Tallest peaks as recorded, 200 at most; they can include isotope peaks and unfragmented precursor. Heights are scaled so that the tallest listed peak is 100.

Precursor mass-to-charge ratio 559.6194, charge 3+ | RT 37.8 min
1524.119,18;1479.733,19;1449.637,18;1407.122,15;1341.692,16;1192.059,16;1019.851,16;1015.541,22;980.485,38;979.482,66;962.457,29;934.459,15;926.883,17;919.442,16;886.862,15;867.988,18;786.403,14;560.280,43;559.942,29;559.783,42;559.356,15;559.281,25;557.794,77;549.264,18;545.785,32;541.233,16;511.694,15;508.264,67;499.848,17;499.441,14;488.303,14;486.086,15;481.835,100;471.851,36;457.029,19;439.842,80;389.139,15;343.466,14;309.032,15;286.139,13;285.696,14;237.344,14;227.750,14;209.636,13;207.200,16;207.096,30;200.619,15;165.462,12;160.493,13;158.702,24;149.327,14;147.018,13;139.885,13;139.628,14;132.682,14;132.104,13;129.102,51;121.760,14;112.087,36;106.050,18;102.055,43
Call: KTVETRDGQVINETS
Certainty: high
PTMs: none; Elemental formula: C68H117N21O28; Error: -0.8 ppm; Matched intensity: 22%; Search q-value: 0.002; Protein match: Vimentin (VIM, P08670); Location: 445-459; Organism: Homo sapiens; Stretches of unproven order: K1-R6, D7-Q9, I11-N12
Assigned peaks:
immonium E: 102.055
y1: 106.050
immonium R-NH3: 112.087
y2: 207.096
b9^2+: 508.264
b10^2+: 557.794
b14^2+: 786.403
y9: 962.457
b12: 1341.692

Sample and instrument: Organism(s): Homo sapiens. The sample: material: peripheral blood mononuclear cells; clinical group: acute myeloid leukemia; extract: HLA-bound peptides (immunoprecipitation). Sample preparation did not include digestion with a protease. Fragmentation used: HCD.